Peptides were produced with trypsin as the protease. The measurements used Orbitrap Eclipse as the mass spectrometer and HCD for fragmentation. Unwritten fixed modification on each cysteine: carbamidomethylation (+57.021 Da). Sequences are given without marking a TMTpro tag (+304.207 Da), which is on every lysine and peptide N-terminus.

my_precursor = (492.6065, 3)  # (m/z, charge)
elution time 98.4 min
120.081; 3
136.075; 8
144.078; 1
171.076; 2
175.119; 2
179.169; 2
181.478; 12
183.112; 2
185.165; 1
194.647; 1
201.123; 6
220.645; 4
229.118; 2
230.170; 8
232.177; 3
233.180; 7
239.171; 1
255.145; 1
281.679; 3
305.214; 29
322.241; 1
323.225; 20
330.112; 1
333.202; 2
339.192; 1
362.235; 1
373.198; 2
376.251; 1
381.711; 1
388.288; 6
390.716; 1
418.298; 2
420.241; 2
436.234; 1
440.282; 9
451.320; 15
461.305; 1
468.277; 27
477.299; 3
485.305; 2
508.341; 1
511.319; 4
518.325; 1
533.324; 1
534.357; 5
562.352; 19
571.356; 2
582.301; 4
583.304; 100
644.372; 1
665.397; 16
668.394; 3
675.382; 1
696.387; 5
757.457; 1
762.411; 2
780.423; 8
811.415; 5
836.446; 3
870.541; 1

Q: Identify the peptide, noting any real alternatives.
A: DYIDTYLLR, probability 90%

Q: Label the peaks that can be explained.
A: b2 = 583.304, intact tag = 305.214, y5 = 665.397, immonium Y = 136.075, y6 = 780.423, internal ID-CO = 201.123, b4 = 811.415, b3 = 696.387, a3 = 668.394, y1 = 175.119, b1 = 420.241, internal ID = 229.118, y5++ = 333.202, y6-H2O = 762.411, y6++ = 390.716, y6-H2O++ = 381.711

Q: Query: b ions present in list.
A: b1, b2, b3 and b4.